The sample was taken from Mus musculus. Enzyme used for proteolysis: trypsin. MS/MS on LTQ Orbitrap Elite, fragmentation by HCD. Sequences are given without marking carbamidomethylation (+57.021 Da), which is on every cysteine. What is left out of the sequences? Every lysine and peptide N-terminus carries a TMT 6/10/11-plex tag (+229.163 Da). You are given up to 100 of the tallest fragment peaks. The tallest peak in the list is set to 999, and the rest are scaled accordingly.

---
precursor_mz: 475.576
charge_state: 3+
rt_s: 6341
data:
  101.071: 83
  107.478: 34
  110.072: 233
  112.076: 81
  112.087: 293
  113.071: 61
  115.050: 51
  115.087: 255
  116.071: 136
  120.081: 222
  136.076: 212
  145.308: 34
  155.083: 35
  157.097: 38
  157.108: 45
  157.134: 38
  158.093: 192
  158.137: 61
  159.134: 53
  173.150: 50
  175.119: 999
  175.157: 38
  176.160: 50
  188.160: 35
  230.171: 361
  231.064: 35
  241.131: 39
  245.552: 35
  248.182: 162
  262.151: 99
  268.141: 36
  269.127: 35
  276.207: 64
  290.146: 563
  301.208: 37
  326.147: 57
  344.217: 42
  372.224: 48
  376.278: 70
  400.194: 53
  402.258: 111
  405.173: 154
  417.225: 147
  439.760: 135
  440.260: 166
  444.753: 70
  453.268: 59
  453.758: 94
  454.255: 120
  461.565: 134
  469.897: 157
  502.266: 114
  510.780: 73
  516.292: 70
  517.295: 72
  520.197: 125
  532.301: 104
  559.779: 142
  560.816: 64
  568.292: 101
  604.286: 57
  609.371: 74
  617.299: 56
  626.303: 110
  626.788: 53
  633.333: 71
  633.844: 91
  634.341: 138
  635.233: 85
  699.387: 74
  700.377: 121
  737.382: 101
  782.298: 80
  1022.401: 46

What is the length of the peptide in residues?
Number of residues: 9.

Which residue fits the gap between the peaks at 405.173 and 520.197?
The observed gap, 115.024, agrees with the residue mass of aspartate (D), 115.027.

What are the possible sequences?
RTRFDDDDR [99%]

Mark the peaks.
y1 175.12 | y2 290.15 | y3 405.17 | y4 520.20 | y5 635.23 | y6 782.30 | b5 2+ 453.27 | b6 2+ 510.78 | b7 2+ 568.29 | y1-H2O 157.11 | y1-NH3 158.09 | y8-NH3 1022.40 | b5-NH3 2+ 444.75 | b6-NH3 2+ 502.27 | b7-NH3 2+ 559.78 | b8-NH3 2+ 617.30 | precursor-NH3 3+ 469.90 | imm. R-NH3 112.09 | imm. F 120.08 | intact tag 230.17

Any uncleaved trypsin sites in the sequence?
The sequence shows 2: after R1 and R3.

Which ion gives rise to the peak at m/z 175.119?
m/z 175.119 corresponds to y1, i.e. the last residue (R), charge 1+.

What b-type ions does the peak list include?
b5, b6 and b7.

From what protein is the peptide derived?
Lupus La protein homolog (Ssb, P32067), residues 376 to 384.